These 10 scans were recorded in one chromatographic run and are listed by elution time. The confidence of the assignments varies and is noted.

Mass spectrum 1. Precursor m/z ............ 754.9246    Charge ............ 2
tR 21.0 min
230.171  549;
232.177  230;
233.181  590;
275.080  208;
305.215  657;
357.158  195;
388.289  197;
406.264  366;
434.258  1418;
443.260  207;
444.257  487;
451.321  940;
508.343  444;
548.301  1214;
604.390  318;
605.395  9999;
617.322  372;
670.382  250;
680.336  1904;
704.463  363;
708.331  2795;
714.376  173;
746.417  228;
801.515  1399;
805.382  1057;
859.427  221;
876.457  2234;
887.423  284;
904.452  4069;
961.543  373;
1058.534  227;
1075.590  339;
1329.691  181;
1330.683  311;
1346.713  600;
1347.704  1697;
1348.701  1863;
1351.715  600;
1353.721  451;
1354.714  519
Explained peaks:
451.321 → y1 +K[+304.2071]
508.343 → y2 +G
605.395 → y3 +P
704.463 → y4 +V
801.515 → y5 +P
961.543 → y6 +C[+57.0215]
1075.590 → y7 +N
434.258 → b1 +[+304.2071]-E
548.301 → b2 +N
708.331 → b3 +C[+57.0215]
805.382 → b4 +P
904.452 → b5 +V
1058.534 → b7 +PG
887.423 → b5-17
406.264 → a1
680.336 → a3
876.457 → a5
746.417 → p-17^2
275.080 → internal NC[+57.0215]
357.158 → internal C[+57.0215]PV
305.215 → cleaved tag
Candidate: [+304.2071]-ENC[+57.0215]PVPGK[+304.2071] - very high
Explained intensity: 76%; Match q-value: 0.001; Protein match: Thymidine kinase, cytosolic (TK1, P04183)

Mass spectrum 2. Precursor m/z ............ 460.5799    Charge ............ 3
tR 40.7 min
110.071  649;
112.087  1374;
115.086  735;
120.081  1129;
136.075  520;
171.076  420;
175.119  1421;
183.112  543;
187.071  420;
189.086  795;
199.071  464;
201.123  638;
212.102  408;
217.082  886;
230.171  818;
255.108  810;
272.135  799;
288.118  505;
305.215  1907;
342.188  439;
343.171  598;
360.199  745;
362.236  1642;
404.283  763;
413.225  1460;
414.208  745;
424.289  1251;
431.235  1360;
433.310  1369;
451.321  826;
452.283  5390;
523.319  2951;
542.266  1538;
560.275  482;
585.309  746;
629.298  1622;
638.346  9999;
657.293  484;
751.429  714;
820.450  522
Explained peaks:
175.119 → y1 +R
360.199 → y3 +AN
431.235 → y4 +A
560.275 → y5 +E
629.298 → y6 +S[-18.0106]
452.283 → b1 +[+304.2071]-F
523.319 → b2 +A
638.346 → b3 +D
751.429 → b4 +L
820.450 → b5 +S[-18.0106]
272.135 → y2-17
342.188 → y3-18
343.171 → y3-17
413.225 → y4-18
414.208 → y4-17
542.266 → y5-18
424.289 → a1
171.076 → internal S[-18.0106]E-28
183.112 → internal LS[-18.0106]
187.071 → internal AD
199.071 → internal S[-18.0106]E
112.087 → immonium R-17
120.081 → immonium F
305.215 → cleaved tag
Candidate: [+304.2071]-FADLS[-18.0106]EAANR - moderate; [+304.2071]-FADLSE[-18.0106]AANR - very low
Protein match: Vimentin (VIM, P08670)

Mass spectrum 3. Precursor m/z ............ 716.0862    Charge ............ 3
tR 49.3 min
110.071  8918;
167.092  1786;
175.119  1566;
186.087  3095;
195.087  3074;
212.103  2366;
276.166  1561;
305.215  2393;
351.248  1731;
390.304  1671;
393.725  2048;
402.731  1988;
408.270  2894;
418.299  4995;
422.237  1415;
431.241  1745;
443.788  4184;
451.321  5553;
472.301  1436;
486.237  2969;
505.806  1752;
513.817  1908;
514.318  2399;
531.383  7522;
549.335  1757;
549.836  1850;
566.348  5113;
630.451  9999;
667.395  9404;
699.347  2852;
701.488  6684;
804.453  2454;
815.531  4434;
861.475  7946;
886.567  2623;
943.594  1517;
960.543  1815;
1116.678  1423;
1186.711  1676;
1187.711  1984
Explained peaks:
451.321 → y1 +K[+304.2071]
566.348 → y2 +D
667.395 → y3 +T
804.453 → y4 +H
402.731 → y4^2
861.475 → y5 +G
431.241 → y5^2
960.543 → y6 +V
418.299 → b1 +[+304.2071]-L
531.383 → b2 +L
630.451 → b3 +V
701.488 → b4 +A
815.531 → b5 +N
886.567 → b6 +A
943.594 → b7 +G
1186.711 → b10 +TAA
393.725 → y4-18^2
422.237 → y5-18^2
390.304 → a1
167.092 → internal GH-28
186.087 → internal AN
195.087 → internal GH
110.071 → immonium H
305.215 → cleaved tag
1187.711 → b10 iso1
Candidate: [+304.2071]-LLVANAGTAAVGHTDK[+304.2071] - very high
Explained intensity: 76%; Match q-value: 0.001; Peptide ends: one end was not made by the enzyme

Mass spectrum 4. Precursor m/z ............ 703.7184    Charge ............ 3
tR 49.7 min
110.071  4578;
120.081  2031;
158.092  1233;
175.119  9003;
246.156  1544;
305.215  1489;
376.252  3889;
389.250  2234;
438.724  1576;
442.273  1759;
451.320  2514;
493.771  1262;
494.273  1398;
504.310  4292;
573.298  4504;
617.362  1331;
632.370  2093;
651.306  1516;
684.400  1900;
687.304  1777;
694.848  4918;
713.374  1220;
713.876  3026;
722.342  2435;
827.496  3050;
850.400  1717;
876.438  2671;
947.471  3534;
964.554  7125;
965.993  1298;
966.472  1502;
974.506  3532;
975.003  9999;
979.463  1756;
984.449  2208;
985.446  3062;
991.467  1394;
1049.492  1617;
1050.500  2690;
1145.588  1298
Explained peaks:
175.119 → y1 +R
389.250 → y3 +TL
617.362 → y5 +VE
827.496 → y7 +PI
964.554 → y8 +H
713.374 → y12^2
442.273 → b1 +[+304.2071]-H
684.400 → b3 +LE
1145.588 → b7
573.298 → b7^2
158.092 → y1-17
110.071 → immonium H
305.215 → cleaved tag
Candidate: [+304.2071]-HLEINPDHPIVETLR, carrying a sodium ion in place of a proton (+21.982 Da) at an undetermined site - high
Protein match: Heat shock protein HSP 90-beta (HSP90AB1, P08238)

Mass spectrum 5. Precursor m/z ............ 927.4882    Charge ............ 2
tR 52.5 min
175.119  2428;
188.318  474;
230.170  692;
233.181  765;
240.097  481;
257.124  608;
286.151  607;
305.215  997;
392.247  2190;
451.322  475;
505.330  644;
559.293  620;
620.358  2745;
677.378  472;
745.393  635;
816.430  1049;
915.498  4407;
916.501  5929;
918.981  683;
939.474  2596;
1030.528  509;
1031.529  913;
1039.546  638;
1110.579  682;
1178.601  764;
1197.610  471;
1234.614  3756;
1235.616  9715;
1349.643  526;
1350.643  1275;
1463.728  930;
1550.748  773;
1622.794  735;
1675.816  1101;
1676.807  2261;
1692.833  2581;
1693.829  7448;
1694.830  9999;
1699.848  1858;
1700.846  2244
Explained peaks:
175.119 → y1 +R
559.293 → y4 +QQQ
745.393 → y6 +SV
816.430 → y7 +A
915.498 → y8 +V
1030.528 → y9 +D
1234.614 → y11 +GF
1349.643 → y12 +D
392.247 → b1 +[+304.2071]-S
505.330 → b2 +L
620.358 → b3 +D
677.378 → b4 +G
939.474 → b6 +FD
286.151 → y2-17
1178.601 → b9-18
918.981 → p-17^2
305.215 → cleaved tag
Candidate: [+304.2071]-SLDGFDVASVQQQR - very high
Explained intensity: 33%; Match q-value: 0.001; Protein match: Perilipin-3 (PLIN3, O60664); Peptide ends: one end was not made by the enzyme

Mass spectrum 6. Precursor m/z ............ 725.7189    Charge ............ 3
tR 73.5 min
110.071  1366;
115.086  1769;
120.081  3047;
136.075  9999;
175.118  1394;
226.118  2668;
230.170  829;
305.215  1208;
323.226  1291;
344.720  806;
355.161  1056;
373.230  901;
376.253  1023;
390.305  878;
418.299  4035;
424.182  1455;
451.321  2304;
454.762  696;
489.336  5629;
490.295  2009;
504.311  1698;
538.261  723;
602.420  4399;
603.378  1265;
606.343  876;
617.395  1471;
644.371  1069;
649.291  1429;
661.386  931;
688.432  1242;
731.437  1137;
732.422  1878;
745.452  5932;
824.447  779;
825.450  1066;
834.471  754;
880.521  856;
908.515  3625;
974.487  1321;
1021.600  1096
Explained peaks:
175.118 → y1 +R
644.371 → y5
974.487 → y8 +NTD
376.253 → b1 +[+304.2071]-A
490.295 → b2 +N
603.378 → b3 +L
732.422 → b4 +Q[+0.9840]
305.215 → cleaved tag
Candidate: [+304.2071]-ANLQ[+0.9840]IDQINTDLNLER - low; [+304.2071]-ANLQIDQ[+0.9840]INTDLNLER - very low; [+304.2071]-ANLQIDQINTDLNLER via the M+1 peak - very low

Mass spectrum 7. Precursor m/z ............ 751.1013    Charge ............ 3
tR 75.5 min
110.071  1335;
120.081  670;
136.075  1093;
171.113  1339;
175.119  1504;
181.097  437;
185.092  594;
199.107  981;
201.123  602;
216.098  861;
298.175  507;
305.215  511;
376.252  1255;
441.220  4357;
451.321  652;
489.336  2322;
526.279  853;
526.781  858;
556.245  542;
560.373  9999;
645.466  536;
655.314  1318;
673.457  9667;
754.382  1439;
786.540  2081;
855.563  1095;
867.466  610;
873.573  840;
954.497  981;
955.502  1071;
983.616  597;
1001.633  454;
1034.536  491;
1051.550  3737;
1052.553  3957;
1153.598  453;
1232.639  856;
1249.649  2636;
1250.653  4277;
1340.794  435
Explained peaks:
175.119 → y1 +R
441.220 → y3 +HE
556.245 → y4 +D
655.314 → y5 +V
754.382 → y6 +V
867.466 → y7 +L
954.497 → y8 +S
1051.550 → y9 +P
526.279 → y9^2
1249.649 → y11 +PT
376.252 → b1 +[+304.2071]-A
489.336 → b2 +L
560.373 → b3 +A
673.457 → b4 +I
786.540 → b5 +L
873.573 → b6 +S
1001.633 → b7 +Q
855.563 → b6-18
983.616 → b7-18
645.466 → a4
171.113 → internal PT-28
181.097 → internal PT-18
185.092 → internal PS
199.107 → internal PT
201.123 → internal LS
216.098 → internal SQ
298.175 → internal PSL
110.071 → immonium H
305.215 → cleaved tag
526.781 → y9^2 iso1
955.502 → y8 iso1
1052.553 → y9 iso1
1250.653 → y11 iso1
Candidate: [+304.2071]-ALAILSQPTPSLVVDHER via the M+1 peak - very high
Explained intensity: 93%; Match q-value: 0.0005; Protein match: ATPase family AAA domain-containing protein 2 (ATAD2, Q6PL18)

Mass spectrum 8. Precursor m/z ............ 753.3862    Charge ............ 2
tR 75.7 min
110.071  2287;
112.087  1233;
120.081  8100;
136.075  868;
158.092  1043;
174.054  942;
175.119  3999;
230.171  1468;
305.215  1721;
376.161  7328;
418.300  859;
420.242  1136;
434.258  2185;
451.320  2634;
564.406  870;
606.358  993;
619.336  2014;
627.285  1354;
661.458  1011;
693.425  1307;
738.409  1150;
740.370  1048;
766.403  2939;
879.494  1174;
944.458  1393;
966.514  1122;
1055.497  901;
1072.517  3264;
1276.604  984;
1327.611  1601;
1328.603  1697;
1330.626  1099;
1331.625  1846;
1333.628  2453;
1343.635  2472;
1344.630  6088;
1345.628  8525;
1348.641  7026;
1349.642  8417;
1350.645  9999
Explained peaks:
175.119 → y1 +R
627.285 → y4 +SFW[+31.9898]
740.370 → y5 +L
944.458 → y7 +GF
1072.517 → y8 +Q
434.258 → b1 +[+304.2071]-E
619.336 → b3 +QG
766.403 → b4 +F
879.494 → b5 +L
966.514 → b6 +S
158.092 → y1-17
376.161 → y2-17
1055.497 → y8-17
738.409 → a4
112.087 → immonium R-17
120.081 → immonium F
305.215 → cleaved tag
Candidate: [+304.2071]-EQGFLSFW[+31.9898]R - high
Explained intensity: 39%; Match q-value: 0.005; Protein match: ADP/ATP translocase 1 (SLC25A4, P12235)

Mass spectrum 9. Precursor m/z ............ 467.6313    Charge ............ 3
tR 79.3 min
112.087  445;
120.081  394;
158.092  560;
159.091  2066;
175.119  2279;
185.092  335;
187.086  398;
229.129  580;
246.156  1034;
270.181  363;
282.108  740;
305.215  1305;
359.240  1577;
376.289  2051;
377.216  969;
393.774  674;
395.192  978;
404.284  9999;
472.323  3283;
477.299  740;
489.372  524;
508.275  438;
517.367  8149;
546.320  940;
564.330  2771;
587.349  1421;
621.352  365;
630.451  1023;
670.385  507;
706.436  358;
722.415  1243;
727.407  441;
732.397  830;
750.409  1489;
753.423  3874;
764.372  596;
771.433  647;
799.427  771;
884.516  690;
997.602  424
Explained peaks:
175.119 → y1 +R
246.156 → y2 +A
359.240 → y3 +L
472.323 → y4 +L
587.349 → y5 +D
670.385 → y6 +T[-18.0106]
771.433 → y7 +T
884.516 → y8 +I
997.602 → y9 +L
404.284 → b1 +[+304.2071]-V
517.367 → b2 +L
630.451 → b3 +I
158.092 → y1-17
229.129 → y2-17
753.423 → y7-18
377.216 → y7-18^2
376.289 → a1
489.372 → a2
185.092 → internal TT[-18.0106]
112.087 → immonium R-17
305.215 → cleaved tag
Candidate: [+304.2071]-VLITT[-18.0106]DLLAR - moderate; [+304.2071]-VLIT[-18.0106]TDLLAR - very low

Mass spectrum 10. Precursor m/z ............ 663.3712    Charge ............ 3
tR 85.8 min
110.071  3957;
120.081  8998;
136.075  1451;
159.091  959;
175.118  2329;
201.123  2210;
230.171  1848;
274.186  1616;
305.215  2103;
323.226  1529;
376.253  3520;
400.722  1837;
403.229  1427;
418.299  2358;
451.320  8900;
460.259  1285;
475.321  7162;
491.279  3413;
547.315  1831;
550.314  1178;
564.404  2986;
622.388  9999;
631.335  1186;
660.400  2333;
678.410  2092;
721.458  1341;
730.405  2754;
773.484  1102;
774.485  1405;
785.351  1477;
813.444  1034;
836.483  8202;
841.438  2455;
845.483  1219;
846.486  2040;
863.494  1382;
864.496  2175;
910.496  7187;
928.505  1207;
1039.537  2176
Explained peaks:
175.118 → y1 +R
274.186 → y2 +V
403.229 → y3 +E
631.335 → y5 +ID
730.405 → y6 +V
813.444 → y7 +T[-18.0106]
910.496 → y8 +P
1039.537 → y9 +E
376.253 → b1 +[+304.2071]-A
475.321 → b2 +V
622.388 → b3 +F
721.458 → b4 +V
836.483 → b5 +D
120.081 → immonium F
305.215 → cleaved tag
Candidate: [+304.2071]-AVFVDLEPT[-18.0106]VIDEVR - high
Explained intensity: 53%; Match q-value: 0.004

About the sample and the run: The biological material was derived from Homo sapiens. Sample details: material: cells. Peptides were produced with trypsin as the protease. Fragmentation used: HCD.